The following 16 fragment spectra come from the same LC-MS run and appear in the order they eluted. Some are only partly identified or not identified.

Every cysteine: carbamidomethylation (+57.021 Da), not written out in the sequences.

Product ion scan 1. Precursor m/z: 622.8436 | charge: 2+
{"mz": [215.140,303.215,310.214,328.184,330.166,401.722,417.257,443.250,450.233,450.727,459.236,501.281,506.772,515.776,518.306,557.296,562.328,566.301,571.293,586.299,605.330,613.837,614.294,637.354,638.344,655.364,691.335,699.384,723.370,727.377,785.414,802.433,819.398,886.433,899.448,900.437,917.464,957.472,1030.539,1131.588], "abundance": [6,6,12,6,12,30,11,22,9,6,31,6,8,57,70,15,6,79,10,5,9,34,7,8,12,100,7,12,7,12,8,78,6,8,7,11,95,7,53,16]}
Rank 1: LTLDFHTNKR
Confidence: 0.99
Peaks accounted for: 215.140 is b2; 303.215 is y2; 310.214 is b3-H2O; 328.184 is y5 2+; 330.166 is internal TLD; 401.722 is y6 2+; 417.257 is y3; 443.250 is b4; 450.233 is y7-H2O 2+; 459.236 is y7 2+; 501.281 is y4-NH3; 506.772 is y8-H2O 2+; 515.776 is y8 2+; 518.306 is y4; 557.296 is y9-H2O 2+; 566.301 is y9 2+; 613.837 is precursor-H2O 2+; 637.354 is y5-H2O; 638.344 is y5-NH3; 655.364 is y5; 699.384 is a6; 727.377 is b6; 785.414 is y6-NH3; 802.433 is y6; 899.448 is y7-H2O; 900.437 is y7-NH3; 917.464 is y7; 1030.539 is y8; 1131.588 is y9

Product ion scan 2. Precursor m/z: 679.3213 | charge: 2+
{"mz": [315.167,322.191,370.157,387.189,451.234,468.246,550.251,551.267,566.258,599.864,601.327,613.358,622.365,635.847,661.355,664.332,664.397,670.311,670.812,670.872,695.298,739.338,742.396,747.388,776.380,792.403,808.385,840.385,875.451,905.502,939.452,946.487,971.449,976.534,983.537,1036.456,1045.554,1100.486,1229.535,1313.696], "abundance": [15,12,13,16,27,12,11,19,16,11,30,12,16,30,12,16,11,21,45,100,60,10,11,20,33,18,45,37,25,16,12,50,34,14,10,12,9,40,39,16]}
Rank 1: KEEYLEDEFR
Confidence: 0.99
Peaks accounted for: 322.191 is y2; 370.157 is b3-NH3; 387.189 is b3; 451.234 is y3; 550.251 is b4; 566.258 is y4; 670.311 is precursor-H2O 2+; 670.812 is precursor-NH3 2+; 695.298 is y5; 808.385 is y6; 971.449 is y7; 1036.456 is b8; 1100.486 is y8; 1229.535 is y9

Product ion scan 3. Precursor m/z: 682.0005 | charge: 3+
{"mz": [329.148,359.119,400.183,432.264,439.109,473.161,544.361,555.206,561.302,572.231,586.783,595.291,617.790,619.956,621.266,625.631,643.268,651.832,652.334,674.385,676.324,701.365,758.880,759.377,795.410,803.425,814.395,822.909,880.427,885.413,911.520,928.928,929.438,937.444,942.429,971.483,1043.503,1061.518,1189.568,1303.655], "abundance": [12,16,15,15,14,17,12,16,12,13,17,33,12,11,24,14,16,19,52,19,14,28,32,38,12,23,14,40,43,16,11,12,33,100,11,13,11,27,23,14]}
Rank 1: AVNDQDVIQEEELEEKR
Confidence: 0.99
Peaks accounted for: 329.148 is internal VND; 359.119 is internal DQD; 400.183 is b4; 432.264 is y3; 473.161 is internal NDQD; 561.302 is y4; 586.783 is y9-NH3 2+; 595.291 is y9 2+; 643.268 is b6; 651.832 is y10 2+; 674.385 is y5; 676.324 is precursor-NH3 3+; 701.365 is y11 2+; 758.880 is y12 2+; 759.377 is y12 2+ iso1; 803.425 is y6; 814.395 is y13-NH3 2+; 822.909 is y13 2+; 880.427 is y14 2+; 928.928 is y15-NH3 2+; 937.444 is y15 2+; 1043.503 is y8-H2O; 1061.518 is y8; 1189.568 is y9

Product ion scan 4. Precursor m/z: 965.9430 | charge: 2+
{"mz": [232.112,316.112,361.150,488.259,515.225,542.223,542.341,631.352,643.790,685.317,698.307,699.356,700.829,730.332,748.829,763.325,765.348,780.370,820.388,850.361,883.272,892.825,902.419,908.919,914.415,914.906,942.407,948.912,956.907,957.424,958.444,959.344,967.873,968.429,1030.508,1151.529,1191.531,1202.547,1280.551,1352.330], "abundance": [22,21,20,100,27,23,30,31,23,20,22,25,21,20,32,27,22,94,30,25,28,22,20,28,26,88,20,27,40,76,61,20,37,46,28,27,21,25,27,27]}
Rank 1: NWNSNLGDHIEYGQQR
Confidence: 0.90
Peaks accounted for: 488.259 is y4; 763.325 is y6-NH3; 780.370 is y6; 908.919 is y15 2+; 957.424 is precursor-NH3 2+; 1030.508 is y8; 1151.529 is b10; 1202.547 is y10; 1280.551 is b11

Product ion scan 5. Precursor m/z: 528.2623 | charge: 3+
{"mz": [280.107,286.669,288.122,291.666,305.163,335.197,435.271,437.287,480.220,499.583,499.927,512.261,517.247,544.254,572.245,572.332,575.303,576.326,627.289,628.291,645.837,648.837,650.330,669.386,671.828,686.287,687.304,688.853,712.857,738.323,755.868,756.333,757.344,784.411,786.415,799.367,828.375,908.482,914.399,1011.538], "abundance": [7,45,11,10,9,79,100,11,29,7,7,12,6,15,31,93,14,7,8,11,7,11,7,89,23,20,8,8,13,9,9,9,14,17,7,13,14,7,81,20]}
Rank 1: SAEFHNIDPHLFR
Confidence: 0.99
Peaks accounted for: 286.669 is y4 2+; 288.122 is b3; 305.163 is y2-NH3; 335.197 is y5 2+; 435.271 is y3; 480.220 is internal HNID; 512.261 is internal FHNI; 544.254 is a5; 572.245 is b5; 572.332 is y4; 669.386 is y5; 686.287 is b6; 712.857 is y11 2+; 784.411 is y6; 799.367 is b7; 914.399 is b8; 1011.538 is y8

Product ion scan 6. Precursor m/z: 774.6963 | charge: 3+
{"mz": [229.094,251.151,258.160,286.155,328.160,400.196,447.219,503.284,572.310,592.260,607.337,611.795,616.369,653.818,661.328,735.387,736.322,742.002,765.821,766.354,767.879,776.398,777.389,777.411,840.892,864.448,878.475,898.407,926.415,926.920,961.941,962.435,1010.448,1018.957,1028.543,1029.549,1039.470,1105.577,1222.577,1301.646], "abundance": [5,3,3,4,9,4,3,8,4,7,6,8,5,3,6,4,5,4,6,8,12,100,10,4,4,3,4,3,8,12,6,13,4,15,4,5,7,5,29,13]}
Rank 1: VWNAGDEEETYSDSHTQILK
Confidence: 0.60
Could also be: something unlisted (0.40)
Peaks accounted for: 258.160 is a2; 286.155 is b2; 400.196 is b3; 926.415 is y16 2+; 926.920 is y16 2+ iso1; 961.941 is y17 2+; 962.435 is y17 2+ iso1; 1010.448 is y18-NH3 2+; 1018.957 is y18 2+; 1028.543 is y9; 1029.549 is y9 iso1

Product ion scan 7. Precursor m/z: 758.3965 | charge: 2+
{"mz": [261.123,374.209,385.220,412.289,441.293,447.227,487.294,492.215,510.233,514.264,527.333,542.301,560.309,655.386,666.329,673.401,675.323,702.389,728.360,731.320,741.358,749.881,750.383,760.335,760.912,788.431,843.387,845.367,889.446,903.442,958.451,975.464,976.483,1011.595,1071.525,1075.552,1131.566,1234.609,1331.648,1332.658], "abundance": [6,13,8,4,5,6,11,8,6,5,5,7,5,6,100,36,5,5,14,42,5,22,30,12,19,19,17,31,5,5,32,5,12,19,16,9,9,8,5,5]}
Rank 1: RIDEVDDLLTGNR
Confidence: 0.99
Peaks accounted for: 385.220 is b3; 447.227 is y4; 514.264 is b4; 542.301 is y5-H2O; 560.309 is y5; 655.386 is y6-H2O; 673.401 is y6; 728.360 is b6; 749.881 is precursor-NH3 2+; 750.383 is precursor-NH3 2+ iso1; 788.431 is y7; 843.387 is b7; 1131.566 is y10

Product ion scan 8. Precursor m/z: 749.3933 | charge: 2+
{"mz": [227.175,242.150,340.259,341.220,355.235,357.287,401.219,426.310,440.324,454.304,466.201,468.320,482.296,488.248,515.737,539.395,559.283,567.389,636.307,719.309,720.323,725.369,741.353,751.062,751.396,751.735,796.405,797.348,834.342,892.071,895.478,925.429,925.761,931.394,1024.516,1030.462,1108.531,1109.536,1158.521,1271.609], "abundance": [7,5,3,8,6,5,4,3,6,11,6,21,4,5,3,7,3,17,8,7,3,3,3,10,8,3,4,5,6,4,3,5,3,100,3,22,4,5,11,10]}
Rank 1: IIIQVPDCASPER
Confidence: 0.99
Peaks accounted for: 227.175 is b2; 242.150 is internal IQ; 340.259 is b3; 341.220 is internal IQV; 355.235 is internal IIQ; 401.219 is y3; 440.324 is a4; 454.304 is internal IIQV; 466.201 is y8 2+; 468.320 is b4; 488.248 is y4; 515.737 is y9 2+; 539.395 is a5; 559.283 is y5; 567.389 is b5; 636.307 is y11 2+; 719.309 is y6; 834.342 is y7; 931.394 is y8; 1030.462 is y9; 1158.521 is y10; 1271.609 is y11

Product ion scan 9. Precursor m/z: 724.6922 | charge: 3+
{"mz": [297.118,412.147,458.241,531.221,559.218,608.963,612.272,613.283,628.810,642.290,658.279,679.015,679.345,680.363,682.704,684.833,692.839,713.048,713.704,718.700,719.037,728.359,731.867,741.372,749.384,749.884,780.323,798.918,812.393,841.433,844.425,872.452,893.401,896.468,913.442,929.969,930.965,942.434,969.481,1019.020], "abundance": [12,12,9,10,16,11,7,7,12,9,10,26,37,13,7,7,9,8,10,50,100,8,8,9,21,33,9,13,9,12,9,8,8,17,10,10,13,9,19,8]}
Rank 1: HPLHQDLYYFPFRPADR
Confidence: 0.90
Peaks accounted for: 458.241 is y4; 679.015 is y16 3+; 679.345 is y16 3+ iso1; 718.700 is precursor-H2O 3+; 719.037 is precursor-NH3 3+; 728.359 is b6; 841.433 is b7; 844.425 is y13 2+; 969.481 is y15 2+

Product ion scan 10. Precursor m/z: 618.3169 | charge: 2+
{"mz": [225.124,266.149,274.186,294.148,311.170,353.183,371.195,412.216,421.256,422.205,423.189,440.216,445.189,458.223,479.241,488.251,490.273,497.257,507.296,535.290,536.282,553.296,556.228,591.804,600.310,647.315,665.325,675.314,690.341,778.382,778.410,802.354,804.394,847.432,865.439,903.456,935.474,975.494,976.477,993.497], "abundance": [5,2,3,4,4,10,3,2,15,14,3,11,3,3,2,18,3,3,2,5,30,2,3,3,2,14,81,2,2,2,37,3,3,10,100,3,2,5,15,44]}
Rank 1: ELQSLEDFVR
Confidence: 0.99
Peaks accounted for: 225.124 is b2-H2O; 274.186 is y2; 353.183 is b3-H2O; 371.195 is b3; 421.256 is y3; 440.216 is b4-H2O; 445.189 is internal SLED; 458.223 is b4; 488.251 is y8-H2O 2+; 497.257 is y8 2+; 536.282 is y4; 553.296 is b5-H2O; 647.315 is y5-H2O; 665.325 is y5; 778.410 is y6; 847.432 is y7-H2O; 865.439 is y7; 975.494 is y8-H2O; 976.477 is y8-NH3; 993.497 is y8

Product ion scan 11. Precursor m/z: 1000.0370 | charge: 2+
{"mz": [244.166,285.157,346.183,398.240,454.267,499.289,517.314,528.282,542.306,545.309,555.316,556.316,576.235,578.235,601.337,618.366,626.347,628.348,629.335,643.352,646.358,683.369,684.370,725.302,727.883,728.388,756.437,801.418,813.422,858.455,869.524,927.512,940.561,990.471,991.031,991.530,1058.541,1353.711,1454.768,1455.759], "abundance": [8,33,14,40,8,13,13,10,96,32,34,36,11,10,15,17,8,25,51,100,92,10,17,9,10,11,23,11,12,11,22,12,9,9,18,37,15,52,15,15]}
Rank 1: GNLLFTPDSNALITPVGNR
Confidence: 0.99
Peaks accounted for: 285.157 is b3; 346.183 is y3; 398.240 is b4; 517.314 is a5; 528.282 is b5-NH3; 542.306 is y5; 545.309 is b5; 618.366 is a6; 628.348 is b6-H2O; 629.335 is b6-NH3; 643.352 is y6; 646.358 is b6; 727.883 is y14 2+; 728.388 is y14 2+ iso1; 756.437 is y7; 801.418 is y15 2+; 869.524 is y8; 940.561 is y9; 991.031 is precursor-H2O 2+; 991.530 is precursor-NH3 2+; 1353.711 is y13; 1454.768 is y14; 1455.759 is y14 iso1

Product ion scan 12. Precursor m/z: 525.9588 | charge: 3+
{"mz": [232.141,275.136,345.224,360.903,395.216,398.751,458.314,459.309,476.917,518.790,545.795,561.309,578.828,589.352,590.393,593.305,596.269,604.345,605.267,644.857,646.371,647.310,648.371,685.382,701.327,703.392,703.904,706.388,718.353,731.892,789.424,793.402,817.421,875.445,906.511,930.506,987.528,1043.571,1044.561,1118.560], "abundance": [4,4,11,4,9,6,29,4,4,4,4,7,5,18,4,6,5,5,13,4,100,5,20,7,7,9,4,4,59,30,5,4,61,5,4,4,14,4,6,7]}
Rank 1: IGFREDVIGMIIGR
Confidence: 0.99
Peaks accounted for: 232.141 is y2; 345.224 is y3; 458.314 is y4; 589.352 is y5; 646.371 is y6; 701.327 is b6-NH3; 703.392 is y12 2+; 718.353 is b6; 731.892 is y13 2+; 789.424 is a7; 817.421 is b7; 930.506 is b8; 987.528 is b9; 1118.560 is b10

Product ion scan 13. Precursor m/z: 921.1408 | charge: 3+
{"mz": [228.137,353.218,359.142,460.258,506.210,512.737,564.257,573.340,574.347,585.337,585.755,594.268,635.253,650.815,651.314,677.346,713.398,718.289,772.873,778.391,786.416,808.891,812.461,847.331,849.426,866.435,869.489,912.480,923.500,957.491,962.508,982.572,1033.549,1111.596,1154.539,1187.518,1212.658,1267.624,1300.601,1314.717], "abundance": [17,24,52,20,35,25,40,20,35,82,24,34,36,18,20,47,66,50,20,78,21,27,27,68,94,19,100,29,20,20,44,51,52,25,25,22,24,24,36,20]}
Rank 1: TFHPGQGNNAYIFPAIALATIACSAR
Confidence: 0.90
Peaks accounted for: 353.218 is internal PAIA; 512.737 is b10 2+; 564.257 is y5; 585.755 is b11-NH3 2+; 594.268 is b11 2+; 650.815 is b12 2+; 651.314 is b12 2+ iso1; 677.346 is y6; 772.873 is b14 2+; 778.391 is y7; 849.426 is y8; 869.489 is y16 2+; 962.508 is y9; 1033.549 is y10; 1187.518 is b11; 1300.601 is b12; 1314.717 is y13

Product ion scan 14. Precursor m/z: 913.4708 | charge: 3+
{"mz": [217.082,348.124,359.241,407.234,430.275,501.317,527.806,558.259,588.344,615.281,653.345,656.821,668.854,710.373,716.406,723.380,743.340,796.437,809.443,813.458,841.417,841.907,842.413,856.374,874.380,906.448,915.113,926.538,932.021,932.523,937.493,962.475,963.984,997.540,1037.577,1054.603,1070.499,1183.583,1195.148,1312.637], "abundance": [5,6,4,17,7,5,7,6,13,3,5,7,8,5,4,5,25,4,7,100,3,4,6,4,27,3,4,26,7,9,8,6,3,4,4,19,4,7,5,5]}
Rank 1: GEM(ox)PLGKM(ox)PVLEVDGVQLPQSAAIAR
Confidence: 0.90
Peaks accounted for: 359.241 is y3; 407.234 is y8 2+; 430.275 is y4; 501.317 is y5; 527.806 is y10 2+; 588.344 is y6; 716.406 is y7; 796.437 is y8-NH3; 813.458 is y8; 926.538 is y9; 932.021 is y18 2+; 932.523 is y18 2+ iso1; 1037.577 is y10-NH3; 1054.603 is y10

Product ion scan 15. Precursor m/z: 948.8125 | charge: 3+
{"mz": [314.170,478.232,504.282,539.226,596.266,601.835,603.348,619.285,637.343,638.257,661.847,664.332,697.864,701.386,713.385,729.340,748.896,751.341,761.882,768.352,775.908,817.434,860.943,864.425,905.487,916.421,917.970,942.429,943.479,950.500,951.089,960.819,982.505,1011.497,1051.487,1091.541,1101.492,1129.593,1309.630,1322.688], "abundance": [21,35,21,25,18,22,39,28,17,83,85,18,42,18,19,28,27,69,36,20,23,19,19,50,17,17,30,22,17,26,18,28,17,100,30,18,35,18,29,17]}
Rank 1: IIDLQFLHSYYEPTLFILCESSR
Confidence: 0.90
Peaks accounted for: 478.232 is y4; 638.257 is y5; 661.847 is y11 2+; 713.385 is b6-NH3; 751.341 is y6; 761.882 is b12 2+; 860.943 is b14 2+; 864.425 is y7; 982.505 is b16-NH3 2+; 1011.497 is y8; 1309.630 is y21 2+; 1322.688 is y11

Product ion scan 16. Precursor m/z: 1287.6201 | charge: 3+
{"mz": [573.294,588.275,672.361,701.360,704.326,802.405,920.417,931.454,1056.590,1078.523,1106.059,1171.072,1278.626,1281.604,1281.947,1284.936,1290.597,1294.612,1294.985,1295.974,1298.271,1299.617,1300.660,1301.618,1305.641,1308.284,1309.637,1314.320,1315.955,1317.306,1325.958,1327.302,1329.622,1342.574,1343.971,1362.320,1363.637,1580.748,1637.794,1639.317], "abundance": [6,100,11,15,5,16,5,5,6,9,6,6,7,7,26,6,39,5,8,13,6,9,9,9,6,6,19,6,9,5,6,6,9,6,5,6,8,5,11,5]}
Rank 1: SDKEIVGTLLGFDDYVNMVLEDVTEFETLPDGGSR
Confidence: 0.60
Could also be: something unlisted (0.40)
Peaks accounted for: 573.294 is b5; 588.275 is y6; 672.361 is b6; 701.360 is y7; 802.405 is y8; 931.454 is y9; 1056.590 is b10; 1078.523 is y10; 1281.604 is precursor-H2O 3+; 1281.947 is precursor-NH3 3+; 1290.597 is y12-H2O; 1580.748 is b28 2+

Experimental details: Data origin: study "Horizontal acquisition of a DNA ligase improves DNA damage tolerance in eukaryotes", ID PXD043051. Sample: Adineta vaga. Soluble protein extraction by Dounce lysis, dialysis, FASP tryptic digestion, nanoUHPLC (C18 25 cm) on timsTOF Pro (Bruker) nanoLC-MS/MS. Protein cleavage by trypsin. The instrument in this experiment was timsTOF Pro.